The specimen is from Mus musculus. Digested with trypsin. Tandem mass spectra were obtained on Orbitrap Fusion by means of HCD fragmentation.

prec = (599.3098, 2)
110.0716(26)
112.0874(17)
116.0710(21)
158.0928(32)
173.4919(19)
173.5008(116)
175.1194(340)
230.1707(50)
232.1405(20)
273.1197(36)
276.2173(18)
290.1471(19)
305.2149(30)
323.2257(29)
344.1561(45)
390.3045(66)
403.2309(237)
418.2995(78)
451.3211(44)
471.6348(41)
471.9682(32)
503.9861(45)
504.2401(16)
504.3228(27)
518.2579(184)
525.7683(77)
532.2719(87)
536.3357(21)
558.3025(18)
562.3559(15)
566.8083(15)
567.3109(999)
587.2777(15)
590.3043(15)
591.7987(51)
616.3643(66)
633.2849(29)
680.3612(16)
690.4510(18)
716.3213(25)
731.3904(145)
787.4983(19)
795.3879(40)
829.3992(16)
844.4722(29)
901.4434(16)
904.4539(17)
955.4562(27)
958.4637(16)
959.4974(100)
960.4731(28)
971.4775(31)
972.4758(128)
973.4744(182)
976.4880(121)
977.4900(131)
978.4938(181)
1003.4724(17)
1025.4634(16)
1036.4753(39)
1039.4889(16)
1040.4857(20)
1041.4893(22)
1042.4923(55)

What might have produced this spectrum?
(tmtpro)-LM(ox)DDLDR (99%)

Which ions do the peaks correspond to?
ion	m/z
p-CH4SO++	567.3109
y(1)	175.1194
y(3)	403.2309
y(4)	518.2579
b(4)-CH4SO	731.3904
b(6)-CH4SO	959.4974
b(1)	418.2995
b(3)-CH4SO	616.3643
a(1)	390.3045
b(4)	795.3879
y(2)-NH3	273.1197
y(1)-NH3	158.0928
tag ion	305.2149
y(5)	633.2849
b(5)-CH4SO	844.4722
y(6)-CH4SO	716.3213
y(2)	290.1471
immonium R-NH3	112.0874
b(3)	680.3612
p-H2O++	590.3043

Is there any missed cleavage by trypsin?
Zero missed sites.

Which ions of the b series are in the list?
b1, b3 and b4.

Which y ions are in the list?
y1, y2, y3, y4 and y5.